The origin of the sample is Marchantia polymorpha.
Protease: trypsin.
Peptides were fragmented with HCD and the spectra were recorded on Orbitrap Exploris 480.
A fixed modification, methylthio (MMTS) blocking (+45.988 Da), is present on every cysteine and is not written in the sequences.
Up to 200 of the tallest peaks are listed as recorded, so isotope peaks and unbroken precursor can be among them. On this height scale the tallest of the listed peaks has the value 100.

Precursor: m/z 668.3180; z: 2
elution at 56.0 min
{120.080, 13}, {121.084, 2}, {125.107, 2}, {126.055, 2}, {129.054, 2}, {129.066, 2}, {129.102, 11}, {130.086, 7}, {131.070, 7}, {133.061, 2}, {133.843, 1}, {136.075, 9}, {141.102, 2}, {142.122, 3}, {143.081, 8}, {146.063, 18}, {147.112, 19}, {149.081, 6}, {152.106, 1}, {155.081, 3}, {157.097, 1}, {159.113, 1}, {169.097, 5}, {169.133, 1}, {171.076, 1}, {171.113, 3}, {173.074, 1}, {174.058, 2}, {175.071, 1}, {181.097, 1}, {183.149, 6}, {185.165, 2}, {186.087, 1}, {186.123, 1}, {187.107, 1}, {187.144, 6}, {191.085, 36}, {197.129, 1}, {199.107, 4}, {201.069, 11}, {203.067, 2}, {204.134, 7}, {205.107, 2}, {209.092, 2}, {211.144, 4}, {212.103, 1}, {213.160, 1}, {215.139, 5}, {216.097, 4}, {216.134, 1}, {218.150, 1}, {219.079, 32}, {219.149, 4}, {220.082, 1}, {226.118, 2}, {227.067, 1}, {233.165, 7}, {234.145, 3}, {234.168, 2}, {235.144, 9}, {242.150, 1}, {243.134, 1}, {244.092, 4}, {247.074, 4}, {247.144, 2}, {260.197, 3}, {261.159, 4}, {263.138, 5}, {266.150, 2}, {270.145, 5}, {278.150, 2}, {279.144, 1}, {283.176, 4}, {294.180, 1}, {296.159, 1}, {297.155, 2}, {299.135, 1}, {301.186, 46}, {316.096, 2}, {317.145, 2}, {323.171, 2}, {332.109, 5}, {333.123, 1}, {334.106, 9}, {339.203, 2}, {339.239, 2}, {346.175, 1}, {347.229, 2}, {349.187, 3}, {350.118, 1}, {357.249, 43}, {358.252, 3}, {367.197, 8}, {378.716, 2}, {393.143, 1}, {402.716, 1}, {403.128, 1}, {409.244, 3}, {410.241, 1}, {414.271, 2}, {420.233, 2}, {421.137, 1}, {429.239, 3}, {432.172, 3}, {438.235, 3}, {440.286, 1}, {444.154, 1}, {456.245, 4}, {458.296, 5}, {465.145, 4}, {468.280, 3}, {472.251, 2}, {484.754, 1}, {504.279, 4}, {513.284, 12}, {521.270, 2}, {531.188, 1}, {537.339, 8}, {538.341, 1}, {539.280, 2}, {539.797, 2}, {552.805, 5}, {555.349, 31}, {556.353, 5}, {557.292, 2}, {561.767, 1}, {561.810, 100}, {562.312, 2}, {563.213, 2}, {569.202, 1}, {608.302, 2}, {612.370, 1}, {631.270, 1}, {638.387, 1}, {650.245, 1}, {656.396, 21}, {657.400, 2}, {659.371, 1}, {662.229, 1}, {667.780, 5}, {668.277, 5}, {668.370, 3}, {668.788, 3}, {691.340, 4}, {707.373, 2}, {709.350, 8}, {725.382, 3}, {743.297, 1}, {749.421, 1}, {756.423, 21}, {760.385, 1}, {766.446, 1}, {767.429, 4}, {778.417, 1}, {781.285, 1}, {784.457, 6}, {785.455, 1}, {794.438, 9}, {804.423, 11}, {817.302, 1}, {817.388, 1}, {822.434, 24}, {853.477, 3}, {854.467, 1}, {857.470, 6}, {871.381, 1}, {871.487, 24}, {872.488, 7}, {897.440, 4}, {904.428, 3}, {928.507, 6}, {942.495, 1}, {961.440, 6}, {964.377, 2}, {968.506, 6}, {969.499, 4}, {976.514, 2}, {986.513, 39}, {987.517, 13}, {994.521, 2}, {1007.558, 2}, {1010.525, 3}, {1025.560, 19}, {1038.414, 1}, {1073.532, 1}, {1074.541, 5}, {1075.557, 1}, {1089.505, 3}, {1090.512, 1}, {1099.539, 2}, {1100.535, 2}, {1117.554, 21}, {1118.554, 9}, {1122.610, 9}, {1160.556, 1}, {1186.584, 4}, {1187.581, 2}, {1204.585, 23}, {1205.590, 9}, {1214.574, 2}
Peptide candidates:
#1 MSMDSQTPTPLK (confidence 99%)
PTMs: none | Molecular formula: C55H94N14O20S2 | Calculated monoisotopic mass: 1334.6210 Da | Mass error: +0.3 ppm | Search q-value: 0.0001 | Observed mass: 1334.621 Da
Marked peaks:
129.102  y1-H2O
130.086  y1-NH3
147.112  y1
191.085  a2
201.069  b2-H2O
219.079  b2
220.082  b2 13C
260.197  y2
278.150  internal-PTP-H2O
296.159  internal-PTP
299.135  internal-SQT-H2O
316.096  internal-SMD-H2O
317.145  internal-SQT
332.109  b3-H2O
334.106  internal-SMD
339.239  y3-H2O
350.118  b3
357.249  y3
358.252  y3 13C
421.137  internal-SMDS
432.172  internal-DSQT
440.286  y4-H2O
458.296  y4
465.145  b4
484.754  y9-H2O++
537.339  y5-H2O
538.341  y5-H2O 13C
555.349  y5
556.353  y5 13C
638.387  y6-H2O
656.396  y6
657.400  y6 13C
662.229  b6-H2O
766.446  y7-H2O
767.429  y7-NH3
781.285  b7
784.457  y7
785.455  y7 13C
853.477  y8-H2O
854.467  y8-NH3
871.487  y8
872.488  y8 13C
968.506  y9-H2O
986.513  y9
987.517  y9 13C
1099.539  y10-H2O
1100.535  y10-H2O 13C
1117.554  y10
1118.554  y10 13C
1186.584  y11-H2O
1187.581  y11-H2O 13C
1204.585  y11
1205.590  y11 13C
Apparently also in the isolation window: LTPPATPGSTLPGK (2+, m/z 668.88): y2 204.134, b2 215.139, y3 301.186, b4 409.244, y4 414.271, y7 659.371, y8 756.423, b9 822.434, y9 857.470, y10 928.507, y11 1025.560, y12 1122.610